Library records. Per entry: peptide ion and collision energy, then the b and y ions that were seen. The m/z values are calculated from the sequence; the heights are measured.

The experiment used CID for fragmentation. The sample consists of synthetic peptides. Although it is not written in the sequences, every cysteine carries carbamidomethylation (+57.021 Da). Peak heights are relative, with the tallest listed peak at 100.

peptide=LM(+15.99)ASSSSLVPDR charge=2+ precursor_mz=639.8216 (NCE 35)
261.127: 6 <b(2)>, 290.146: 1 <y(2)>, 332.164: 4 <b(3)>
387.199: 100 <y(3)>, 387.211: 100 <y(7)(2+)>, 419.196: 4 <b(4)>
474.243: 1 <y(9)(2+)>, 486.267: 18 <y(4)>, 506.228: 3 <b(5)>
583.280: 7 <y(11)(2+)>, 593.260: 3 <b(6)>, 599.351: 8 <y(5)>
680.292: 2 <b(7)>, 686.383: 8 <y(6)>, 773.415: 10 <y(7)>
793.376: 7 <b(8)>, 860.447: 14 <y(8)>, 892.444: 48 <b(9)>
947.479: 8 <y(9)>, 989.497: 9 <b(10)>, 1018.516: 27 <y(10)>
1104.524: 7 <b(11)>, 1165.552: 1 <y(11)>

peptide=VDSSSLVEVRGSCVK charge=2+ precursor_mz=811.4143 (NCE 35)
246.181: 1 <y(2)>, 302.135: 1 <b(3)>, 389.167: 1 <b(4)>
403.221: 1 <y(7)(2+)>, 406.212: 2 <y(3)>, 467.742: 1 <y(8)(2+)>
476.199: 1 <b(5)>, 493.244: 1 <y(4)>, 517.277: 2 <y(9)(2+)>
536.785: 1 <b(10)(2+)>, 550.265: 7 <y(5)>, 565.296: 1 <b(11)(2+)>
573.819: 3 <y(10)(2+)>, 589.283: 5 <b(6)>, 617.335: 6 <y(11)(2+)>
660.851: 7 <y(12)(2+)>, 688.351: 4 <b(7)>, 704.367: 100 <y(13)(2+)>
706.366: 15 <y(6)>, 738.362: 1 <b(14)(2+)>, 761.880: 6 <y(14)(2+)>
805.435: 9 <y(7)>, 817.394: 2 <b(8)>, 916.462: 9 <b(9)>
934.477: 26 <y(8)>, 1033.546: 24 <y(9)>, 1072.563: 8 <b(10)>
1129.585: 3 <b(11)>, 1146.630: 7 <y(10)>, 1216.617: 4 <b(12)>
1233.662: 6 <y(11)>, 1320.694: 1 <y(12)>, 1376.647: 4 <b(13)>
1407.726: 1 <y(13)>, 1475.716: 9 <b(14)>, 1522.753: 1 <y(14)>

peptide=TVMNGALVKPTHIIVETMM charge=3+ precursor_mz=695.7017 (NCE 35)
201.123: 1 <b(2)>, 281.099: 3 <y(2)>, 332.164: 1 <b(3)>
382.146: 1 <y(3)>, 446.207: 1 <b(4)>, 487.246: 1 <y(8)(2+)>
503.228: 1 <b(5)>, 506.286: 1 <b(10)(2+)>, 511.189: 4 <y(4)>
574.265: 1 <b(6)>, 586.296: 2 <y(10)(2+)>, 610.258: 2 <y(5)>
625.340: 1 <b(12)(2+)>, 650.344: 4 <y(11)(2+)>, 681.882: 3 <b(13)(2+)>
687.349: 12 <b(7)>, 699.878: 1 <y(12)(2+)>, 738.424: 2 <b(14)(2+)>
756.420: 2 <y(13)(2+)>, 786.418: 3 <b(8)>, 787.958: 8 <b(15)(2+)>
791.938: 1 <y(14)(2+)>, 836.426: 1 <y(7)>, 852.479: 20 <b(16)(2+)>
877.471: 4 <y(16)(2+)>, 914.513: 1 <b(9)>, 942.991: 43 <y(17)(2+)>
968.523: 100 <b(18)(2+)>, 973.485: 1 <y(8)>, 1011.566: 1 <b(10)>
1171.585: 1 <y(10)>, 1249.672: 1 <b(12)>

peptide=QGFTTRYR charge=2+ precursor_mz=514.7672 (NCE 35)
175.119: 79 <y(1)>, 186.087: 14 <b(2)>, 298.169: 10 <y(4)(2+)>
333.156: 25 <b(3)>, 338.182: 87 <y(2)>, 348.693: 9 <y(5)(2+)>
422.227: 76 <y(6)(2+)>, 427.711: 21 <b(7)(2+)>, 434.203: 17 <b(4)>
450.738: 61 <y(7)(2+)>, 494.283: 15 <y(3)>, 535.251: 15 <b(5)>
595.331: 25 <y(4)>, 691.352: 43 <b(6)>, 696.379: 36 <y(5)>
843.447: 18 <y(6)>, 854.416: 100 <b(7)>, 900.469: 7 <y(7)>

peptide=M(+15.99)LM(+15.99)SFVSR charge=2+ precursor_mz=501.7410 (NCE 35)
175.119: 9 <y(1)>, 261.127: 26 <b(2)>, 262.151: 35 <y(2)>
298.164: 1 <y(5)(2+)>, 361.219: 31 <y(3)>, 371.681: 8 <y(6)(2+)>
408.162: 26 <b(3)>, 428.223: 6 <y(7)(2+)>, 495.194: 40 <b(4)>
508.288: 18 <y(4)>, 595.320: 71 <y(5)>, 642.263: 12 <b(5)>
741.331: 15 <b(6)>, 742.355: 100 <y(6)>, 828.363: 5 <b(7)>
855.439: 9 <y(7)>

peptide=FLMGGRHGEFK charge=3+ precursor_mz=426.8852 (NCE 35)
147.113: 2 <y(1)>, 147.594: 2 <y(2)(2+)>, 212.116: 1 <y(3)(2+)>
261.160: 100 <b(2)>, 294.181: 35 <y(2)>, 309.156: 2 <y(5)(2+)>
331.676: 2 <b(6)(2+)>, 387.206: 1 <y(6)(2+)>, 392.200: 7 <b(3)>
400.205: 6 <b(7)(2+)>, 415.717: 19 <y(7)(2+)>, 428.716: 1 <b(8)(2+)>
449.222: 1 <b(4)>, 480.245: 4 <y(4)>, 566.290: 56 <y(10)(2+)>
566.771: 62 <b(10)(2+)>, 617.304: 3 <y(5)>, 662.344: 1 <b(6)>
773.405: 1 <y(6)>, 799.403: 1 <b(7)>, 830.427: 1 <y(7)>
856.425: 1 <b(8)>, 887.448: 1 <y(8)>, 985.467: 1 <b(9)>

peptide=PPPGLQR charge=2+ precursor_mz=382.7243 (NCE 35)
175.119: 1 <y(1)>, 195.113: 5 <b(2)>, 237.145: 1 <y(4)(2+)>
285.672: 32 <y(5)(2+)>, 292.166: 1 <b(3)>, 303.178: 1 <y(2)>
334.198: 100 <y(6)(2+)>, 349.187: 1 <b(4)>, 416.262: 1 <y(3)>
462.271: 1 <b(5)>, 473.283: 4 <y(4)>, 570.336: 44 <y(5)>
590.330: 1 <b(6)>, 667.389: 10 <y(6)>

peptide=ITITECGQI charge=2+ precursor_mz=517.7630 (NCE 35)
215.139: 2 <b(2)>, 260.160: 2 <y(2)>, 317.182: 14 <y(3)>
328.223: 4 <b(3)>, 429.271: 29 <b(4)>, 477.213: 100 <y(4)>
558.313: 66 <b(5)>, 606.255: 23 <y(5)>, 707.303: 30 <y(6)>
718.344: 33 <b(6)>, 775.365: 9 <b(7)>, 820.387: 4 <y(7)>
903.424: 97 <b(8)>, 921.435: 3 <y(8)>

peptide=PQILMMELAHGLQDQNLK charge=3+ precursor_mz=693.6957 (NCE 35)
226.119: 9 <b(2)>, 260.197: 1 <y(2)>, 339.203: 8 <b(3)>
374.240: 1 <y(3)>, 429.738: 1 <y(7)(2+)>, 452.287: 4 <b(4)>
458.248: 1 <y(8)(2+)>, 502.298: 7 <y(4)>, 526.778: 9 <y(9)(2+)>
562.296: 3 <y(10)(2+)>, 582.799: 4 <b(10)(2+)>, 583.327: 3 <b(5)>
611.310: 2 <b(11)(2+)>, 617.325: 20 <y(5)>, 618.838: 4 <y(11)(2+)>
667.852: 2 <b(12)(2+)>, 683.360: 4 <y(12)(2+)>, 714.368: 1 <b(6)>
731.881: 1 <b(13)(2+)>, 745.384: 3 <y(6)>, 748.880: 12 <y(13)(2+)>
789.394: 9 <b(14)(2+)>, 814.400: 22 <y(14)(2+)>, 843.410: 2 <b(7)>
853.424: 1 <b(15)(2+)>, 858.468: 3 <y(7)>, 870.942: 52 <y(15)(2+)>
910.445: 3 <b(16)(2+)>, 915.489: 14 <y(8)>, 927.484: 100 <y(16)(2+)>
956.494: 1 <b(8)>, 966.987: 3 <b(17)(2+)>, 991.514: 15 <y(17)(2+)>
1027.531: 3 <b(9)>, 1052.548: 5 <y(9)>, 1123.585: 2 <y(10)>
1164.590: 1 <b(10)>, 1221.612: 1 <b(11)>, 1236.670: 1 <y(11)>
1334.696: 1 <b(12)>, 1365.712: 1 <y(12)>, 1462.755: 1 <b(13)>
1627.793: 1 <y(14)>, 1819.883: 1 <b(16)>

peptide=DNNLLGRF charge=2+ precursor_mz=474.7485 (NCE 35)
166.086: 10 <y(1)>, 230.077: 14 <b(2)>, 322.187: 7 <y(2)>
344.120: 15 <b(3)>, 360.214: 3 <y(6)(2+)>, 379.209: 81 <y(3)>
392.209: 13 <b(7)(2+)>, 417.235: 2 <y(7)(2+)>, 457.204: 74 <b(4)>
492.293: 100 <y(4)>, 570.288: 32 <b(5)>, 605.377: 17 <y(5)>
627.310: 2 <b(6)>, 719.420: 18 <y(6)>, 783.411: 23 <b(7)>
833.463: 1 <y(7)>